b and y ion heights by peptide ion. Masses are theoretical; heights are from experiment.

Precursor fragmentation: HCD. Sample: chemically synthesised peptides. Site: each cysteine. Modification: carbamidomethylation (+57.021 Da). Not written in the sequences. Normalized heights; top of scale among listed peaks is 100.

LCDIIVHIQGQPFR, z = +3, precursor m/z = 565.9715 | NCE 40
175.119	18 "y(1)"
274.122	16 "b(2)"
389.149	65 "b(3)"
419.240	24 "y(3)"
491.764	44 "y(8) 2+"
502.233	12 "b(4)"
541.299	9 "y(9) 2+"
547.299	2 "y(4)"
597.841	7 "y(10) 2+"
604.320	39 "y(5)"
654.383	4 "y(11) 2+"
711.896	4 "y(12) 2+"
714.385	6 "b(6)"
732.379	81 "y(6)"
791.912	4 "y(13) 2+"
845.463	94 "y(7)"
851.444	1 "b(7)"
982.522	100 "y(8)"
1081.590	57 "y(9)"
1194.674	18 "y(10)"

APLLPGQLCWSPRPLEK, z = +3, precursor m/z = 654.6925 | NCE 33
147.113	6 "y(1)"
169.097	33 "b(2)"
276.155	3 "y(2)"
282.181	54 "b(3)"
395.265	16 "b(4)"
413.743	1 "y(7) 2+"
486.292	8 "y(4)"
586.798	2 "y(9) 2+"
642.393	2 "y(5)"
643.340	3 "y(10) 2+"
677.398	1 "b(7)"
707.369	4 "y(11) 2+"
735.880	9 "y(12) 2+"
739.446	23 "y(6)"
784.406	100 "y(13) 2+"
790.482	1 "b(8)"
826.478	25 "y(7)"
840.948	13 "y(14) 2+"
897.490	2 "y(15) 2+"
1012.557	22 "y(8)"
1172.588	22 "y(9)"
1285.672	10 "y(10)"
1470.752	3 "y(12)"
1567.805	1 "y(13)"

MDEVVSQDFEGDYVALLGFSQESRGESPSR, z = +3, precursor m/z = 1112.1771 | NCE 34
175.119	14 "y(1)"
247.075	48 "b(2)"
359.204	8 "y(3)"
376.117	100 "b(3)"
438.220	2 "y(8) 2+"
446.236	16 "y(4)"
475.186	48 "b(4)"
574.254	5 "b(5)"
575.278	2 "y(5)"
610.287	3 "y(11) 2+"
632.300	8 "y(6)"
661.286	2 "b(6)"
712.332	12 "y(13) 2+"
768.874	7 "y(14) 2+"
825.416	8 "y(15) 2+"
860.934	11 "y(16) 2+"
875.433	9 "y(8)"
910.469	8 "y(17) 2+"
992.000	95 "y(18) 2+"
1049.514	8 "y(19) 2+"
1078.024	40 "y(20) 2+"
1142.546	19 "y(21) 2+"
1216.080	41 "y(22) 2+"
1273.593	30 "y(23) 2+"
1337.623	13 "y(24) 2+"
1366.635	3 "y(12)"
1381.139	75 "y(25) 2+"
1423.656	3 "y(13)"
1430.673	32 "y(26) 2+"

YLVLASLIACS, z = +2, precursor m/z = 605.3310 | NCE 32
106.050	29 "y(1)"
266.081	100 "y(2)"
277.155	87 "b(2)"
337.118	31 "y(3)"
647.376	33 "b(6)"
760.460	38 "b(7)"

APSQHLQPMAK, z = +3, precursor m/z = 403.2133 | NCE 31
147.113	43 "y(1)"
169.097	12 "b(2)"
218.150	39 "y(2)"
223.625	7 "y(4) 2+"
349.190	14 "y(3)"
381.698	6 "b(7) 2+"
412.726	44 "y(7) 2+"
430.225	6 "b(8) 2+"
446.243	100 "y(4)"
495.745	8 "b(9) 2+"
520.271	80 "y(9) 2+"
568.798	42 "y(10) 2+"
574.302	15 "y(5)"
687.386	28 "y(6)"
824.445	35 "y(7)"
990.483	7 "b(9)"
1039.535	7 "y(9)"

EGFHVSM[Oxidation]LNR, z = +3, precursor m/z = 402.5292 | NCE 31
175.119	37 "y(1)"
187.071	1 "b(2)"
289.162	76 "y(2)"
402.246	100 "y(3)"
436.724	7 "y(7) 2+"
538.769	2 "y(9) 2+"
549.281	6 "y(4)"
636.313	10 "y(5)"
735.382	4 "y(6)"
872.441	2 "y(7)"

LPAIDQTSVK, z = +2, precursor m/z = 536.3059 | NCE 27
147.113	2 "y(1)"
211.144	7 "b(2)"
246.181	1 "y(2)"
282.181	6 "b(3)"
333.213	1 "y(3)"
395.265	2 "b(4)"
395.719	1 "y(7) 2+"
431.237	1 "y(8) 2+"
434.261	1 "y(4)"
479.764	100 "y(9) 2+"
510.292	1 "b(5)"
562.320	3 "y(5)"
677.346	10 "y(6)"
739.398	1 "b(7)"
790.430	11 "y(7)"
826.430	1 "b(8)"
861.468	22 "y(8)"
925.499	1 "b(9)"
958.520	9 "y(9)"

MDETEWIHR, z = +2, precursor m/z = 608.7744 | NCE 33
175.119	62 "y(1)"
247.075	91 "b(2)"
306.174	3 "y(4) 2+"
312.178	80 "y(2)"
370.696	3 "y(5) 2+"
376.117	31 "b(3)"
421.219	14 "y(6) 2+"
425.262	55 "y(3)"
477.165	11 "b(4)"
485.741	15 "y(7) 2+"
543.254	26 "y(8) 2+"
606.208	9 "b(5)"
611.341	100 "y(4)"
740.384	67 "y(5)"
792.287	6 "b(6)"
841.432	76 "y(6)"
905.371	3 "b(7)"
970.474	56 "y(7)"
1042.430	3 "b(8)"
1085.501	66 "y(8)"

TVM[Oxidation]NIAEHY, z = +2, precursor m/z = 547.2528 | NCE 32
182.081	19 "y(1)"
201.123	56 "b(2)"
319.140	100 "y(2)"
348.159	15 "b(3)"
447.195	18 "y(7) 2+"
448.183	26 "y(3)"
462.202	7 "b(4)"
496.729	6 "y(8) 2+"
519.220	82 "y(4)"
632.304	28 "y(5)"
746.347	51 "y(6)"
893.382	89 "y(7)"
992.451	3 "y(8)"

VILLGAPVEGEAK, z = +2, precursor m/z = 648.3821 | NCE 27
147.113	4 "y(1)"
213.160	68 "b(2)"
218.150	2 "y(2)"
326.244	61 "b(3)"
365.193	2 "y(7) 2+"
404.214	5 "y(4)"
439.328	8 "b(4)"
485.764	2 "y(10) 2+"
496.349	2 "b(5)"
533.257	3 "y(5)"
542.306	6 "y(11) 2+"
567.386	4 "b(6)"
632.325	1 "y(6)"
729.378	48 "y(7)"
800.415	15 "y(8)"
857.436	100 "y(9)"
970.520	40 "y(10)"
1083.604	35 "y(11)"

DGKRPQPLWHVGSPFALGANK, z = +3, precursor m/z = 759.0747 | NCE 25
147.113	35 "y(1)"
261.156	15 "y(2)"
389.214	12 "y(4)"
539.793	18 "b(9) 2+"
599.322	33 "y(12) 2+"
608.323	96 "b(10) 2+"
657.857	100 "b(11) 2+"
686.368	21 "b(12) 2+"
692.362	15 "y(13) 2+"
729.884	20 "b(13) 2+"
797.430	13 "y(15) 2+"
817.457	16 "y(8)"
887.463	20 "b(16) 2+"
892.500	12 "b(8)"
961.510	83 "y(10)"
972.516	14 "b(18) 2+"
1008.034	28 "b(19) 2+"
1060.579	38 "y(11)"
1078.579	16 "b(9)"

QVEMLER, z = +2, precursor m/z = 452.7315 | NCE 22
175.119	20 "y(1)"
228.134	19 "b(2)"
274.647	4 "y(4) 2+"
304.162	52 "y(2)"
339.168	13 "y(5) 2+"
357.177	3 "b(3)"
388.702	1 "y(6) 2+"
417.246	77 "y(3)"
488.217	1 "b(4)"
548.286	62 "y(4)"
677.329	100 "y(5)"
776.397	8 "y(6)"

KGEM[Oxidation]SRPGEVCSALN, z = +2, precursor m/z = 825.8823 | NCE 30
133.061	8 "y(1)"
186.124	3 "b(2)"
246.145	12 "y(2)"
317.182	3 "y(3)"
544.264	2 "b(10) 2+"
564.245	3 "y(5)"
624.279	8 "b(11) 2+"
663.313	3 "y(6)"
667.795	20 "b(12) 2+"
703.314	91 "b(13) 2+"
705.335	16 "b(6)"
759.856	100 "b(14) 2+"
946.430	8 "y(9)"
988.452	7 "b(9)"
1087.520	6 "b(10)"
1189.563	3 "y(11)"
1405.620	8 "b(13)"
1522.662	6 "y(14)"